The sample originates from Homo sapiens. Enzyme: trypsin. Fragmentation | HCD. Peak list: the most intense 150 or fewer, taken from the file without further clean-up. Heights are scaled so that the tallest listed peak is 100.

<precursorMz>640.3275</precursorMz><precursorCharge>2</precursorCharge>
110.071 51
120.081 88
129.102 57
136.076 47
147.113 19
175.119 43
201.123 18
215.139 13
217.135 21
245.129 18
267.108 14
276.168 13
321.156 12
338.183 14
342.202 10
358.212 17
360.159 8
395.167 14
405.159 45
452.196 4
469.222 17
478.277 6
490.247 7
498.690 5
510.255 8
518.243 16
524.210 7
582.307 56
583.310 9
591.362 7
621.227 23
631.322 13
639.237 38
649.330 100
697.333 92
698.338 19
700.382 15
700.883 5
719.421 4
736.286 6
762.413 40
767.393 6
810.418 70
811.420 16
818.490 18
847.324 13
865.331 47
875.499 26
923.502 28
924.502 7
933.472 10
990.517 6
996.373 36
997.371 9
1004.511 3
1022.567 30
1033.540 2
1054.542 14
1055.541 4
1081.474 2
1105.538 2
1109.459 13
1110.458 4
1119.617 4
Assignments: 120.081 -> imm. F, 175.119 -> y1, 276.168 -> y2, 358.212 -> internal PFL, 405.159 -> b3, 490.247 -> a4, 518.243 -> b4, 631.322 -> b5, 649.330 -> y5, 762.413 -> y6, 875.499 -> y7, 1022.567 -> y8, 1105.538 -> b9, 1119.617 -> y9
Peptide call: C[Carbamidomethyl]PFLIPFETR
Confidence: 99%
Modifications: carbamidomethylation on C1
Molecular formula: C60H90N14O15S
Calculated monoisotopic mass: 1278.6431 Da
Error: -2.1 ppm
Intensity explained: 32%
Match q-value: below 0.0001
From protein: E3 ubiquitin-protein ligase HECTD1 (HECTD1, Q9ULT8)
Protein positions: 2071-2080
Organism: Homo sapiens